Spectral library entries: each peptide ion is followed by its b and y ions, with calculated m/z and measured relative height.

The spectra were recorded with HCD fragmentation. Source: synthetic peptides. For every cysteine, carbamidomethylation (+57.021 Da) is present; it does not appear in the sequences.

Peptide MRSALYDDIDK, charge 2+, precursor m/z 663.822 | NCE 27
147.113:416 <y(1)>
262.140:666 <y(2)>
375.224:333 <y(3)>
476.713:83 <b(8)(2+)>
490.251:250 <y(4)>
559.302:166 <b(5)>
722.365:166 <b(6)>
837.392:333 <b(7)>
952.419:999 <b(8)>
1039.494:83 <y(9)>
1065.503:333 <b(9)>
1180.530:500 <b(10)>

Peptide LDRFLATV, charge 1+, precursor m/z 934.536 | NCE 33
219.134:80 <y(2)>
229.118:140 <b(2)>
385.219:300 <b(3)>
532.288:110 <b(4)>
645.372:70 <b(5)>
706.425:999 <y(6)>
716.409:160 <b(6)>
817.457:120 <b(7)>

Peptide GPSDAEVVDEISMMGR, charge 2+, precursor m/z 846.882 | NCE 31
155.081:120 <b(2)>
175.119:60 <y(1)>
232.140:80 <y(2)>
242.114:100 <b(3)>
357.140:240 <b(4)>
363.181:70 <y(3)>
428.178:80 <b(5)>
494.221:70 <y(4)>
557.220:120 <b(6)>
581.253:260 <y(5)>
656.289:100 <b(7)>
694.337:180 <y(6)>
755.357:30 <b(8)>
818.371:10 <y(15)(2+)>
823.380:370 <y(7)>
870.384:10 <b(9)>
938.407:609 <y(8)>
999.427:20 <b(10)>
1037.475:999 <y(9)>
1136.544:619 <y(10)>
1265.586:460 <y(11)>
1336.624:260 <y(12)>
1451.651:140 <y(13)>
1538.682:170 <y(14)>

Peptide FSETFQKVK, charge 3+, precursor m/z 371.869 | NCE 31
147.113:999 <y(1)>
235.108:170 <b(2)>
246.181:390 <y(2)>
325.205:130 <y(5)(2+)>
364.150:30 <b(3)>
374.276:470 <y(3)>
375.729:350 <y(6)(2+)>
440.250:80 <y(7)(2+)>
465.198:90 <b(4)>
483.766:400 <y(8)(2+)>
502.335:490 <y(4)>
649.403:589 <y(5)>
750.451:819 <y(6)>
879.493:40 <y(7)>